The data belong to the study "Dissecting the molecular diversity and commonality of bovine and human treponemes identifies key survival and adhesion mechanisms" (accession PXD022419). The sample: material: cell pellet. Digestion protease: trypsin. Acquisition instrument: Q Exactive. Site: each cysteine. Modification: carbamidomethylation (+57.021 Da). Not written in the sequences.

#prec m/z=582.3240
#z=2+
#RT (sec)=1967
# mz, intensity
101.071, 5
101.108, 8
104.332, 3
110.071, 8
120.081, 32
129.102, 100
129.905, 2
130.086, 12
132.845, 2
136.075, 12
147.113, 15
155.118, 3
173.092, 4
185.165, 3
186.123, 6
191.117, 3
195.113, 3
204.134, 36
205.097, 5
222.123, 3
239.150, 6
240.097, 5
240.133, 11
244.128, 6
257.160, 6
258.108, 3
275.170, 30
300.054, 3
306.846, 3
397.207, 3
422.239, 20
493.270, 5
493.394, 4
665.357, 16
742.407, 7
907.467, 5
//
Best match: KQEITAAFAGK
Reliability: 99%
Modifications: none
Chemical formula: C52H86N14O16
Error: -1.0 ppm
From protein: Methyl-galactoside transport system permease (HMPREF9195_01201, A0AA87NM37)
Position in protein: 149-159
Measured neutral mass: 1162.633 Da
Stretches of unproven order: K1-Q2, E3-I4, T5-A6
Annotated peaks: 129.102 is y(1)-H2O+, 204.134 is y(2)+, 120.081 is F immonium, 275.170 is y(3)+, 422.239 is y(4)+, 665.357 is y(7)+, 147.113 is y(1)+, 130.086 is y(1)-NH3+, 240.133 is b(2)-NH3+, 101.108 is a(1)+, 742.407 is b(7)+, 239.150 is b(2)-H2O+, 257.160 is b(2)+, 186.123 is y(2)-H2O+, 244.128 is internal TAA, 240.097 is internal QE-H2O, 493.270 is y(5)+, 101.071 is Q immonium, 173.092 is internal TA, 258.108 is internal QE